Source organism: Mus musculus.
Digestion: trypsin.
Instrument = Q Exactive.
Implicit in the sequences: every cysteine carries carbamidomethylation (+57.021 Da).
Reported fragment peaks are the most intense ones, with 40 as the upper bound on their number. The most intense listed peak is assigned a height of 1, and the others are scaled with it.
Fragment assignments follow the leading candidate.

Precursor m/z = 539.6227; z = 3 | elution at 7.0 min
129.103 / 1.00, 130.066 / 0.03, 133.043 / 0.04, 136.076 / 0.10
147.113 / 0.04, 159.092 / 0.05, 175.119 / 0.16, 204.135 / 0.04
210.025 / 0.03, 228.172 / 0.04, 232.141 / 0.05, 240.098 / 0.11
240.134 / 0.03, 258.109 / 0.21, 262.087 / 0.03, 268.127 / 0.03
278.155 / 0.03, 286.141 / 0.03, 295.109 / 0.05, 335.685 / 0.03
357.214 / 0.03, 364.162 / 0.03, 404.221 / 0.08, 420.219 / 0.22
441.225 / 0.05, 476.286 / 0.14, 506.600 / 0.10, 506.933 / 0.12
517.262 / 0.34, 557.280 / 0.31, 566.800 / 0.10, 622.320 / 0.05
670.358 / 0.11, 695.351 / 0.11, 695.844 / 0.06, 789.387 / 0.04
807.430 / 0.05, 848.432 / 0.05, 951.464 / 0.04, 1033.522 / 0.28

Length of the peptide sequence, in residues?
It contains 14 residues.

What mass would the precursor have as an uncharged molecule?
M = (m/z − 1.00728) × 3 = 1615.846 Da.

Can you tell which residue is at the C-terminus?
Arginine, symbol R.

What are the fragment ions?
[(175.119, "y1"), (420.219, "y4"), (557.280, "y5"), (670.358, "y6"), (335.685, "y6^2+"), (807.430, "y7"), (404.221, "y7^2+"), (1033.522, "y9"), (517.262, "y9^2+"), (566.800, "y10^2+"), (695.351, "y12^2+"), (506.600, "y13^3+"), (228.172, "b2"), (357.214, "b3"), (622.320, "y11-NH3^2+"), (240.098, "EQ-H2O internal"), (258.109, "EQ internal"), (364.162, "PEH internal"), (506.933, "y13^3+ iso1")]

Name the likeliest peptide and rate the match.
VKEQVPEHLHGSTR (prob. 99%)